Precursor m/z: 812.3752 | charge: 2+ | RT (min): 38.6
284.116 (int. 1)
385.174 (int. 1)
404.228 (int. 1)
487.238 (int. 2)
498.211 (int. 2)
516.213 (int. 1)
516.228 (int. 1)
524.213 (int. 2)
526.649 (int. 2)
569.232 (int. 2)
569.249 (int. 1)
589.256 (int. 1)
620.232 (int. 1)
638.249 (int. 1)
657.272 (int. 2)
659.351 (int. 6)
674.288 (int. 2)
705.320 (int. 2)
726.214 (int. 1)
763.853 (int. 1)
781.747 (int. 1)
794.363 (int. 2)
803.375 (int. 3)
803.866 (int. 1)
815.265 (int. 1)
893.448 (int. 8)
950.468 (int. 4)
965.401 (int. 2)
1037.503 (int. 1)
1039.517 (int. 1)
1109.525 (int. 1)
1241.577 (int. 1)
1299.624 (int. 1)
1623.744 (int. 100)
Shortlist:
* TPEGMASGSFGPTTAGR (prob. 90%)
PTMs: none
Intensity explained: 83%
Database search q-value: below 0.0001
Measured neutral mass: 1622.736 Da
Order not fixed by the main ion series: T1-G4, S9-F10, G11-T13, T14-R17
Peak labels:
b4: 385.17
y4: 404.23
b5-H2O: 498.21
b5: 516.21
b6-H2O: 569.23
y7: 659.35
b7: 674.29
parent-H2O++: 803.38
parent-NH3++: 803.87
y9: 893.45
y10: 950.47
b10: 965.40
y11: 1037.50
parent: 1623.74

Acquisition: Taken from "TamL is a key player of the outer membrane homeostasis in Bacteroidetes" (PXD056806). Biological source: Flavobacterium johnsoniae. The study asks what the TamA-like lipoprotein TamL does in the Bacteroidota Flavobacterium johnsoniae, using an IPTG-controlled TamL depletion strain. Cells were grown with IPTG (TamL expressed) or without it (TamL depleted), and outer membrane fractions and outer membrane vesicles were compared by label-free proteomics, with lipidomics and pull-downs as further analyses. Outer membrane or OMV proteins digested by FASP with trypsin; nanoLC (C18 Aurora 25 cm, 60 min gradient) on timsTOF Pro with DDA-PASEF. Sample conditions: medium: CYE medium. The proteins were cleaved with trypsin. Instrument used: timsTOF Pro.